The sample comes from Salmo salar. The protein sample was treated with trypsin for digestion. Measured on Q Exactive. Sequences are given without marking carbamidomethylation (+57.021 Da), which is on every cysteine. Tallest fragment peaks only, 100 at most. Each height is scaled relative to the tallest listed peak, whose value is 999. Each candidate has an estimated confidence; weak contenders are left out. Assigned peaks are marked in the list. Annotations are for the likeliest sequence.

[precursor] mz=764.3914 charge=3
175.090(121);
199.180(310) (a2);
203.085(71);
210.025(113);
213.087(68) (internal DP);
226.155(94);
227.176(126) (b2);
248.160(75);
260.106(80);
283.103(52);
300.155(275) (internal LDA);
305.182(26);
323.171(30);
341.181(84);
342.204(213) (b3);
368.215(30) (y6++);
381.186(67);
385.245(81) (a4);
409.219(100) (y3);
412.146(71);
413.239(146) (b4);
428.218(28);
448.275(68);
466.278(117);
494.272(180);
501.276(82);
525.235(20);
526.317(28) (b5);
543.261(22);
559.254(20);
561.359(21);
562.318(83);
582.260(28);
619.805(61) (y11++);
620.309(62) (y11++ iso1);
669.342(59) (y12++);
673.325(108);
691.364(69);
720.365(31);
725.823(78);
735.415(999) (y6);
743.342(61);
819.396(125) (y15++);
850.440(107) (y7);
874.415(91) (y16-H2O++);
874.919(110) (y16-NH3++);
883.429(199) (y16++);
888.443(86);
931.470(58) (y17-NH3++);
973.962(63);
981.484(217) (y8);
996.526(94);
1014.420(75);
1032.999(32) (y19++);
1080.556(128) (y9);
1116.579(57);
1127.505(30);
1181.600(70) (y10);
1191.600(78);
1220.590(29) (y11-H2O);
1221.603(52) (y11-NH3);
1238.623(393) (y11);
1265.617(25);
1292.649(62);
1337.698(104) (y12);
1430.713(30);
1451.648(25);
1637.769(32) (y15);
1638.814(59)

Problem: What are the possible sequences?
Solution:
1. ILDALQGNEVGTVMDPTKFSR (0.99)

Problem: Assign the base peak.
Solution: m/z 735.415, ion y6, the last 6 residues (PTKFSR), charge 1+.

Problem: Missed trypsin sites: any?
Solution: After K18; 1 in total.

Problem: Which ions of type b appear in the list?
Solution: b2, b3, b4 and b5.

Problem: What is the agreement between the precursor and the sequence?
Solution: m/z calculated: 764.3949. Resulting error: -4.5 ppm.